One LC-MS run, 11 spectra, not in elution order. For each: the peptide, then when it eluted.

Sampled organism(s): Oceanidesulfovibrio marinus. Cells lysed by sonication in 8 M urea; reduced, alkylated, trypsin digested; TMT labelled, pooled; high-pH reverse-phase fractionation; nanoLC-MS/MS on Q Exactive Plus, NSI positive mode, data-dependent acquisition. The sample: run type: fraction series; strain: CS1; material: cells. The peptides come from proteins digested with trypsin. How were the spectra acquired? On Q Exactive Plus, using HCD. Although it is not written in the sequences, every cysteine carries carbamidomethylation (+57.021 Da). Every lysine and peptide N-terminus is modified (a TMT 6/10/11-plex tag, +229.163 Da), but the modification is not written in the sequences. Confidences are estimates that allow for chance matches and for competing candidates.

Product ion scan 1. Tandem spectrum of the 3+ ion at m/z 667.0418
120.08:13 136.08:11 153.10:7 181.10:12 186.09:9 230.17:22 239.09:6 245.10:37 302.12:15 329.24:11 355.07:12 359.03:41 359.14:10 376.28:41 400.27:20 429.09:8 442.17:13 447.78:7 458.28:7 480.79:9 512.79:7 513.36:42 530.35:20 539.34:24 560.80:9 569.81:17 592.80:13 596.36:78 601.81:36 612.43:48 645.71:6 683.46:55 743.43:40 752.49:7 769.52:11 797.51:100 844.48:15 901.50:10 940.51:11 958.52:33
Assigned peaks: [(376.28, "y1 +K"), (539.34, "y2 +Y"), (596.36, "y3 +G"), (743.43, "y4 +F"), (844.48, "y5 +T"), (901.50, "y6 +G"), (958.52, "y7 +G"), (601.81, "y9(2+) +PM(ox)"), (329.24, "b1 +V"), (400.27, "b2 +A"), (513.36, "b3 +L"), (612.43, "b4 +V"), (683.46, "b5 +A"), (797.51, "b6 +N"), (940.51, "y7-18"), (569.81, "y9-64(2+)"), (592.80, "y9-18(2+)"), (769.52, "a6"), (645.71, "prec-64(3+)"), (186.09, "int. AN"), (245.10, "int. PM(ox)"), (302.12, "int. PM(ox)G"), (359.14, "int. NPM(ox)"), (120.08, "immonium F"), (136.08, "immonium Y"), (230.17, "tag ion")]
Best match: VALVANPM(ox)GGTFGYK, near certain
Recorded at 43.2 min

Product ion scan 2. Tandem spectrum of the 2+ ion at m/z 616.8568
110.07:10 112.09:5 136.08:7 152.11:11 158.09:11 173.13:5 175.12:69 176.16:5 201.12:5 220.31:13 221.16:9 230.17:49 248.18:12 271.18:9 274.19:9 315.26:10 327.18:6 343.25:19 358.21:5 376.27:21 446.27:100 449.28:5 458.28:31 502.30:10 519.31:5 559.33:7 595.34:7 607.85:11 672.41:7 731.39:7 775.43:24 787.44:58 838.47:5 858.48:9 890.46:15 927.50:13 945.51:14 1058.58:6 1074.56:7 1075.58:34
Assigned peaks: [(175.12, "y1 +R"), (446.27, "y4 +ASI"), (775.43, "y7 +TLD"), (890.46, "y8 +D"), (343.25, "b1 +I"), (458.28, "b2 +D"), (559.33, "b3 +T"), (672.41, "b4 +L"), (787.44, "b5 +D"), (858.48, "b6 +A"), (945.51, "b7 +S"), (1058.58, "b8 +I"), (158.09, "y1-17"), (271.18, "y2-17"), (358.21, "y3-17"), (927.50, "b7-18"), (315.26, "a1"), (607.85, "prec-18(2+)"), (173.13, "int. SI-28"), (201.12, "int. SI"), (112.09, "immonium R-17"), (230.17, "tag ion")]
Best match: IDTLDASIR, near certain
Recorded at 34.2 min

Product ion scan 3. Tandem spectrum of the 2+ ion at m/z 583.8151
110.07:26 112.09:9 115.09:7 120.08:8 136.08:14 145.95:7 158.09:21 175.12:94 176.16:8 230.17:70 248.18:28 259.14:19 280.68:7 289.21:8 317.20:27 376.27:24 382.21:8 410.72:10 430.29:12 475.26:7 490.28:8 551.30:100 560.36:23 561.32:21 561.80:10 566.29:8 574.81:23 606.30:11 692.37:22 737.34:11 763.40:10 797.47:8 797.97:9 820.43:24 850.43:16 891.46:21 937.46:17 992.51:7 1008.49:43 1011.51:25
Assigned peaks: [(175.12, "y1 +R"), (475.26, "y5"), (606.30, "y6 +M"), (737.34, "y7 +M"), (850.43, "y8 +L"), (317.20, "b1 +S"), (430.29, "b2 +L"), (561.32, "b3 +M"), (692.37, "b4 +M"), (763.40, "b5 +A"), (820.43, "b6 +G"), (891.46, "b7 +A"), (992.51, "b8 +T"), (158.09, "y1-17"), (259.14, "y2-17"), (289.21, "a1"), (574.81, "prec-18(2+)"), (112.09, "immonium R-17"), (230.17, "tag ion")]
Best match: SLMMAGATR, near certain
Recorded at 26.5 min

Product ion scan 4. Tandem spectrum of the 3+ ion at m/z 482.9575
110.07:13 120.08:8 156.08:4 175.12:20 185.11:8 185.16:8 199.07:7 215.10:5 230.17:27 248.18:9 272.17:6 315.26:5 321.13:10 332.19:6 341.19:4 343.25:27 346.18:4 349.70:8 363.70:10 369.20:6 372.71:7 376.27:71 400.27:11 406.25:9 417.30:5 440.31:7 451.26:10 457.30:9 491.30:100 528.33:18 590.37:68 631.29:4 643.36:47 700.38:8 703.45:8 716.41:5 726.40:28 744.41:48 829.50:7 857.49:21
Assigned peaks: [(376.27, "y1 +K"), (491.30, "y2 +D"), (590.37, "y3 +V"), (703.45, "y4 +L"), (343.25, "b1 +L"), (400.27, "b2 +G"), (528.33, "b3 +Q"), (643.36, "b4 +D"), (744.41, "b5 +T"), (857.49, "b6 +L"), (726.40, "b5-18"), (315.26, "a1"), (716.41, "a5"), (829.50, "a6"), (215.10, "int. VD"), (230.17, "tag ion")]
Best match: LGQDTLVDK, near certain
Recorded at 33.0 min

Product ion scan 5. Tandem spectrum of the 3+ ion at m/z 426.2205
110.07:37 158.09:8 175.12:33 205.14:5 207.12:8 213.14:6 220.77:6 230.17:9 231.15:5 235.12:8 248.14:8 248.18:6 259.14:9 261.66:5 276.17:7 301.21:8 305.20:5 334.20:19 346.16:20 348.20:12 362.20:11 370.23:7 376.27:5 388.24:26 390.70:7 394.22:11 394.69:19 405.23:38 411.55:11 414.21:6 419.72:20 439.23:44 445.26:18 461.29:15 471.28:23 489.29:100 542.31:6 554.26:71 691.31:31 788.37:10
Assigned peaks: [(175.12, "y1 +R"), (276.17, "y2 +T"), (439.23, "y3 +Y"), (554.26, "y4 +D"), (691.31, "y5 +H"), (346.16, "y5(2+)"), (788.37, "y6 +P"), (394.69, "y6(2+)"), (301.21, "b1 +A"), (388.24, "b2 +S"), (489.29, "b3 +T"), (362.20, "b5(2+) +PH"), (419.72, "b6(2+) +D"), (158.09, "y1-17"), (259.14, "y2-17"), (370.23, "b2-18"), (471.28, "b3-18"), (461.29, "a3"), (207.12, "int. PH-28"), (235.12, "int. PH"), (110.07, "immonium H"), (230.17, "tag ion")]
Best match: ASTPHDYTR, near certain
Recorded at 7.9 min

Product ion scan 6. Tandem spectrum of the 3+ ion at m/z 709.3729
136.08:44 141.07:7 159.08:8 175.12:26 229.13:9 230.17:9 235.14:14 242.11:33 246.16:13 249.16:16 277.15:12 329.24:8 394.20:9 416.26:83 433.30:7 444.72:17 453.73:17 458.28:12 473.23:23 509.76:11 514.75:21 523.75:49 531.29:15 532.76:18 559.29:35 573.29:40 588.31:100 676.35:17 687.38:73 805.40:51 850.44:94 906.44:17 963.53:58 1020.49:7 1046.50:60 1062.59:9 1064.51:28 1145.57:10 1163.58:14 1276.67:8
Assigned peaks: [(175.12, "y1 +R"), (246.16, "y2 +A"), (416.26, "y4 +GI"), (531.29, "y5 +D"), (588.31, "y6 +G"), (687.38, "y7 +V"), (850.44, "y8 +Y"), (1062.59, "y10 +VL"), (329.24, "b1 +V"), (458.28, "b2 +E"), (676.35, "b4 +MS"), (805.40, "b5 +E"), (906.44, "b6 +T"), (1064.51, "b8 +GT"), (1163.58, "b9 +V"), (1276.67, "b10 +L"), (229.13, "y2-17"), (1046.50, "b8-18"), (1145.57, "b9-18"), (141.07, "int. TG-18"), (159.08, "int. TG"), (249.16, "int. LY-28"), (277.15, "int. LY"), (136.08, "immonium Y"), (230.17, "tag ion")]
Best match: VEMSETGTVLYVGDGIAR, near certain
Recorded at 43.9 min

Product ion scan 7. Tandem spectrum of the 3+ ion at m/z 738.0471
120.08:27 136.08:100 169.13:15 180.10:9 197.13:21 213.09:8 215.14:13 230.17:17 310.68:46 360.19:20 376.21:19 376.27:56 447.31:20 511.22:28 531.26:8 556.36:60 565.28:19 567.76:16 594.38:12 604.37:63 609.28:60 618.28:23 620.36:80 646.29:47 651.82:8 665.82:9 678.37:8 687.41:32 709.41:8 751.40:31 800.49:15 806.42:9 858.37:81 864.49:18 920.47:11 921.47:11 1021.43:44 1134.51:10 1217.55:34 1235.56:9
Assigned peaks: [(376.27, "y1 +K"), (620.36, "y3 +PM(ox)"), (310.68, "y3(2+)"), (751.40, "y4 +M"), (376.21, "y4(2+)"), (864.49, "y5 +I"), (531.26, "b3 +GED"), (646.29, "b4 +D"), (858.37, "b6 +PD"), (1021.43, "b7 +Y"), (1134.51, "b8 +L"), (1235.56, "b9 +T"), (556.36, "y3-64"), (687.41, "y4-64"), (800.49, "y5-64"), (1217.55, "b9-18"), (197.13, "int. LT-18"), (213.09, "int. DP"), (215.14, "int. LT"), (136.08, "immonium Y"), (230.17, "tag ion")]
Best match: GEDDPDYLTIIMPM(ox)K, very likely; or GEDDPDYLTIIM(ox)PMK, long shot
Too few site-determining ions to place the modification firmly.
Looks chimeric with: GYDLQNPVEENIFDM(ox)GPADFAK (4+, m/z 736.87): y2 447.31, b3 565.28, y3 594.38, b4 678.37, y4 709.41, b5 806.42, b6 920.47
Recorded at 52.8 min

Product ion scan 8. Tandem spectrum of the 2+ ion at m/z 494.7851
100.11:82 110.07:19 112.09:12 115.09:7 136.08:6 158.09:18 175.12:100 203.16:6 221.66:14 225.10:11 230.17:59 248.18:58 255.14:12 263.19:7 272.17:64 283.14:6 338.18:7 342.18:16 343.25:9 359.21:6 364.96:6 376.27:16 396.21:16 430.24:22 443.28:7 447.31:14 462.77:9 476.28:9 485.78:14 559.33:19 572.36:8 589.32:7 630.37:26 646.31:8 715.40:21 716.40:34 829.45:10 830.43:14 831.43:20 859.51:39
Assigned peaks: [(175.12, "y1 +R"), (359.21, "y3 +PS"), (430.24, "y4 +A"), (646.31, "y6 +SE"), (343.25, "b1 +L"), (559.33, "b3 +SE"), (630.37, "b4 +A"), (158.09, "y1-17"), (342.18, "y3-17"), (485.78, "prec-18(2+)"), (112.09, "immonium R-17"), (230.17, "tag ion")]
Best match: LSEAPSR, very likely
Recorded at 14.0 min

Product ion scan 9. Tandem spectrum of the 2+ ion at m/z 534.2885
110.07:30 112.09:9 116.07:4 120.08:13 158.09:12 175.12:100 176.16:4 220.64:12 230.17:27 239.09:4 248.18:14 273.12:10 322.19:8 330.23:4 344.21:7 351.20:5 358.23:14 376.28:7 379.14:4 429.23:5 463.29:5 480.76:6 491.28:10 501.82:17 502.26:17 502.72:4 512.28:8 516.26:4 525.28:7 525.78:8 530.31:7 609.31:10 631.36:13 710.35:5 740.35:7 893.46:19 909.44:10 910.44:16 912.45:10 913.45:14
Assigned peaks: [(175.12, "y1 +R"), (710.35, "y6"), (358.23, "b1 +Q"), (530.31, "b3 +TA"), (631.36, "b4 +T"), (893.46, "b6 +FD"), (158.09, "y1-17"), (273.12, "y2-17"), (330.23, "a1"), (525.28, "prec-18(2+)"), (525.78, "prec-17(2+)"), (112.09, "immonium R-17"), (120.08, "immonium F"), (230.17, "tag ion")]
Best match: QTATFDR, near certain
Recorded at 12.7 min

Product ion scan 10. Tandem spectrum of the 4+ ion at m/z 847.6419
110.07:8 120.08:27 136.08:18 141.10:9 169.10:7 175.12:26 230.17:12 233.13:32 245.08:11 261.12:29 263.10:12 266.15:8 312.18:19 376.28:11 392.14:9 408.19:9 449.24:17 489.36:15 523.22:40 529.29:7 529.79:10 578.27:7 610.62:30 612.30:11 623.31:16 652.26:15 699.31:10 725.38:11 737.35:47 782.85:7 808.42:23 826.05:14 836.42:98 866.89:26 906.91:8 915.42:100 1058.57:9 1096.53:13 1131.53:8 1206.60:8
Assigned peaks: [(175.12, "y1 +R"), (312.18, "y2 +H"), (449.24, "y3 +H"), (612.30, "y4 +Y"), (725.38, "y5 +L"), (1131.53, "y8 +NYE"), (782.85, "y13(2+)"), (866.89, "y15(2+) +PA"), (578.27, "y15(3+)"), (915.42, "y16(2+) +P"), (610.62, "y16(3+)"), (623.31, "b3 +FMD"), (737.35, "b4 +N"), (836.42, "b5 +V"), (1096.53, "b7 +PY"), (906.91, "y16-17(2+)"), (808.42, "a5"), (141.10, "int. AP-28"), (169.10, "int. AP"), (233.13, "int. PY-28"), (245.08, "int. DE"), (261.12, "int. PY"), (263.10, "int. FD"), (266.15, "int. APP"), (392.14, "int. FDE"), (408.19, "int. PYF"), (523.22, "int. PYFD"), (652.26, "int. PYFDE"), (110.07, "immonium H"), (120.08, "immonium F"), (136.08, "immonium Y"), (230.17, "tag ion")]
Best match: FMDNVPYFDEAPPAGGGFDNYELYHHR, near certain
Recorded at 47.7 min

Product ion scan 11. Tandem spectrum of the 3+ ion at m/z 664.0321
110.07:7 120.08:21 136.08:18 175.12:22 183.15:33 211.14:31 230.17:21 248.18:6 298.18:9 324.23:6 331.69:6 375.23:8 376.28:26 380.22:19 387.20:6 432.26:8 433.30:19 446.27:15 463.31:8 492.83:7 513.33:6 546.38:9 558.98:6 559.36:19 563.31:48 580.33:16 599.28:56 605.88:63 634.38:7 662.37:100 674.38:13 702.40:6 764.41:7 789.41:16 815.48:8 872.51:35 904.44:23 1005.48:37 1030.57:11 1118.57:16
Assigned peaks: [(175.12, "y1 +R"), (375.23, "y3 +TV"), (446.27, "y4 +A"), (559.36, "y5 +I"), (674.38, "y6 +D"), (789.41, "y7 +D"), (904.44, "y8 +D"), (1005.48, "y9 +T"), (1118.57, "y10 +L"), (432.26, "b2 +TT"), (563.31, "b3 +M"), (662.37, "b4 +V"), (872.51, "b6 +PL"), (634.38, "a4"), (183.15, "int. PL-28"), (211.14, "int. PL"), (324.23, "int. PLL"), (230.17, "tag ion")]
Best match: TTMVPLLTDDDIATVR, near certain
Recorded at 50.5 min